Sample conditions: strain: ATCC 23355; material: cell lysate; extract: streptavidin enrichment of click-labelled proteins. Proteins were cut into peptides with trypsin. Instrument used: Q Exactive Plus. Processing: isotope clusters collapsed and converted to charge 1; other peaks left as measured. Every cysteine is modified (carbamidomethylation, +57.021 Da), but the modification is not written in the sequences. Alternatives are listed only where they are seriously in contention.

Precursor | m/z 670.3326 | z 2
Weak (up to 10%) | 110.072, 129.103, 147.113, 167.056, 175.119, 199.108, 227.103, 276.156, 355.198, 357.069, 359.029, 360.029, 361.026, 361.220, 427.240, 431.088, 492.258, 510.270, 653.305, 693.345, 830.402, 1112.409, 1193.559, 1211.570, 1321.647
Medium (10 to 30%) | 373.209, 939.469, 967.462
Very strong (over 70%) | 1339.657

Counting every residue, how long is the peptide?
Peptide length = 11 residues.

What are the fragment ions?
147.11 y1+, 276.16 y2+, 373.21 y3+, 510.27 y4+, 427.24 b4+, 693.35 b6+, 830.40 b7+, 967.46 b8+, 1193.56 b10+, 355.20 y3-H2O+, 492.26 y4-H2O+, 129.10 a2+, 939.47 a8+, 1339.66 precursor+, 110.07 imm(H)

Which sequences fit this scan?
GVNRHEHHPEK
Confidence: high, 99%

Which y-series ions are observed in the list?
y1, y2, y3 and y4.